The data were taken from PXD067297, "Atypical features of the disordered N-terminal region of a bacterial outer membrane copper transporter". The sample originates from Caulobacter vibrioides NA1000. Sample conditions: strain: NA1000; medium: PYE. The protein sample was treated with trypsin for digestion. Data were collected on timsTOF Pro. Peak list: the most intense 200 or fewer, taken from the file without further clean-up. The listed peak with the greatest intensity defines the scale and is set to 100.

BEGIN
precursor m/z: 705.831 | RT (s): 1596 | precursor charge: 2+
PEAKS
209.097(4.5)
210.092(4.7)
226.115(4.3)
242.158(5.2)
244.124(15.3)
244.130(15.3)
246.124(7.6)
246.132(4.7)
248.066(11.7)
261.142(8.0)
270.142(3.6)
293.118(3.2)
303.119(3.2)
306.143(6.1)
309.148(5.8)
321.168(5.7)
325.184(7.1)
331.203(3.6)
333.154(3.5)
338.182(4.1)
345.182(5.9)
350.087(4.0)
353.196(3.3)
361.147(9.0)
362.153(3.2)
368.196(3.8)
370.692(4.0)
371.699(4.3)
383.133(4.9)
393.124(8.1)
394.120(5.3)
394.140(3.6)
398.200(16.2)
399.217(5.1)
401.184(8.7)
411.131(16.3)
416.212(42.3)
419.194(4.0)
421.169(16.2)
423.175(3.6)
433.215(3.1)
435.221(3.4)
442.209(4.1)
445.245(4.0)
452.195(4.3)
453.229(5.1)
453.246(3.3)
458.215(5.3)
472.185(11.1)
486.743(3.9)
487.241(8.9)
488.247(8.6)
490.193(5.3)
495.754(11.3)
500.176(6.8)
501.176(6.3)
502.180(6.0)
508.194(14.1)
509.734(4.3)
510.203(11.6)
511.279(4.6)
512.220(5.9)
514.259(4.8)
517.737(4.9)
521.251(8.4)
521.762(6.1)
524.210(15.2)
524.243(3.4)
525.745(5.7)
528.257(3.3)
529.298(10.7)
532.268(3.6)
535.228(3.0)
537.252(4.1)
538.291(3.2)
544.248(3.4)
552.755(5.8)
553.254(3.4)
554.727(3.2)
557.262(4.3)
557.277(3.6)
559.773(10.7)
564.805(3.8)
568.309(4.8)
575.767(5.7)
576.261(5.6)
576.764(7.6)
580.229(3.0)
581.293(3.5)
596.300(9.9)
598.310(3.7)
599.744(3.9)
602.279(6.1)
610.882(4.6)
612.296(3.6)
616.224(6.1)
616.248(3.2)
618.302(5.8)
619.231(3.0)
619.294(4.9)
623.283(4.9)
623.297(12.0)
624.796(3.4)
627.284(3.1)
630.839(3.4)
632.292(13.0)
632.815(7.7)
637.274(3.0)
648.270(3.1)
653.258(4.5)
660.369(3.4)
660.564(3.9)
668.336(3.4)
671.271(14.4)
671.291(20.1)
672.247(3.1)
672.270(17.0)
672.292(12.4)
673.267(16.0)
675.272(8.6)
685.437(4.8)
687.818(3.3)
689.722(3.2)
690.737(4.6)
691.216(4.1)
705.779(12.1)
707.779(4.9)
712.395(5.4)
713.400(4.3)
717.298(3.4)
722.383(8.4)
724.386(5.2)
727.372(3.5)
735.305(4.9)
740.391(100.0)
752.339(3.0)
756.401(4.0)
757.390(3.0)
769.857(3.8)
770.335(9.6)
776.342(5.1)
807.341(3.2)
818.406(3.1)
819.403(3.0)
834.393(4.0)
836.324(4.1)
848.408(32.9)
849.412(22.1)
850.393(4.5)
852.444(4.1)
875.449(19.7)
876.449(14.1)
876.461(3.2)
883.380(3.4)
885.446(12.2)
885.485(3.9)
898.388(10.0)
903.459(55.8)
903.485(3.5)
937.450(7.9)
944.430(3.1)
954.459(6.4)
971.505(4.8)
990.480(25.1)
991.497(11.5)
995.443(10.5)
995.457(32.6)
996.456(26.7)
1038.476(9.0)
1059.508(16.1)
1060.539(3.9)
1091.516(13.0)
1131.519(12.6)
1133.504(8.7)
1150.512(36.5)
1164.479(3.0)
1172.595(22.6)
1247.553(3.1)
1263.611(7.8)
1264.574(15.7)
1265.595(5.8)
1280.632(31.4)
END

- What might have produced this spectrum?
  KDTAPQVYSC[Carbamidomethyl]LE [99%]

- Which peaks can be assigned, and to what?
  * 261.14 = y2+
* 421.17 = y3+
* 671.27 = y5+
* 770.34 = y6+
* 898.39 = y7+
* 995.46 = y8+
* 244.13 = b2+
* 345.18 = b3+
* 416.21 = b4+
* 321.17 = b6++
* 740.39 = b7+
* 903.46 = b8+
* 990.48 = b9+
* 495.75 = b9++
* 1150.51 = b10+
* 575.77 = b10++
* 1263.61 = b11+
* 490.19 = y4-H2O+
* 653.26 = y5-H2O+
* 752.34 = y6-H2O+
* 1264.57 = y11-H2O+
* 226.12 = b2-H2O+
* 398.20 = b4-H2O+
* 722.38 = b7-H2O+
* 885.45 = b8-H2O+
* 486.74 = b9-H2O++
* 487.24 = b9-NH3++
* 1133.50 = b10-NH3+
* 623.30 = b11-H2O++
* 712.40 = a7+
* 393.12 = int. YSC[Carbamidomethyl]-H2O
* 411.13 = int. YSC[Carbamidomethyl]
* 488.25 = int. PQVY
* 510.20 = int. VYSC[Carbamidomethyl]
* 713.40 = a7+ isotope
* 996.46 = y8+ isotope

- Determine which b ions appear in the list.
  b2, b3, b4, b6, b7, b8, b9, b10 and b11.